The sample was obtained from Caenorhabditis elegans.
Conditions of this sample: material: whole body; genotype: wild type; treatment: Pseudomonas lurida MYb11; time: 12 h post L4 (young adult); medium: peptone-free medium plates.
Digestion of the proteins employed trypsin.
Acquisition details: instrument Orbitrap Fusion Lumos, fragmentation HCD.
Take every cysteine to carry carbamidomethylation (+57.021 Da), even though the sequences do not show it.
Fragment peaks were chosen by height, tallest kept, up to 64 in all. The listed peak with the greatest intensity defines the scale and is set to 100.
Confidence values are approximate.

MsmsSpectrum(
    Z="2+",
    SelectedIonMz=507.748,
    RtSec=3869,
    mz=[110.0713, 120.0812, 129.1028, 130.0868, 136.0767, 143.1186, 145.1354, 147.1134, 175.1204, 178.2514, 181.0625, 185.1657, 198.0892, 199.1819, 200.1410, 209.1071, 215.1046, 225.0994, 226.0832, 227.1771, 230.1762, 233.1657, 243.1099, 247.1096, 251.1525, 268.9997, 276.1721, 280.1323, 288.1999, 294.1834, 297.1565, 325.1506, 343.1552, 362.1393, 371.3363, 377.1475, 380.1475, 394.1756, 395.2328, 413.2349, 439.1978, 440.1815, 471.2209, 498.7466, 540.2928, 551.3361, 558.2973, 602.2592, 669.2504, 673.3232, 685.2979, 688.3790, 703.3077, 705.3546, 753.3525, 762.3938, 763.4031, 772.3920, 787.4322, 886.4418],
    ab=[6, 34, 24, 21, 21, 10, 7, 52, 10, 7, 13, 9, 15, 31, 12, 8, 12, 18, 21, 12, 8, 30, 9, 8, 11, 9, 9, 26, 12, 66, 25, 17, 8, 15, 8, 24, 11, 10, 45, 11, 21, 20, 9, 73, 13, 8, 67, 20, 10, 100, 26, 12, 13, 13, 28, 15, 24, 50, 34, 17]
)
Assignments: y1+ (147.11); y2+ (294.18); y3+ (395.23); y4+ (558.30); y5+ (673.32); y6+ (772.39); y7+ (886.44); b2+ (243.11); y1-H2O+ (129.10); y1-NH3+ (130.09); y2-H2O+ (276.17); y4-H2O+ (540.29); b2-H2O+ (225.10); b2-NH3+ (226.08); b3-NH3+ (325.15); b4-H2O+ (439.20); b4-NH3+ (440.18); b5-H2O+ (602.26); b6-H2O+ (703.31); precursor-H2O++ (498.75); int(VD) (215.10); int(DYT-H2O) (362.14); int(DYT) (380.15); Imm-F (120.08); Imm-Y (136.08)
ID: QNVDYTFK
Reliability: 99%
PTMs: none
Formula: C46H67N11O15
Monoisotopic mass: 1013.4818 Da
Backbone bonds with an ion: 7 of 7
Species: Caenorhabditis elegans
Neutral mass: 1013.481 Da
Residues whose order the peaks leave open: none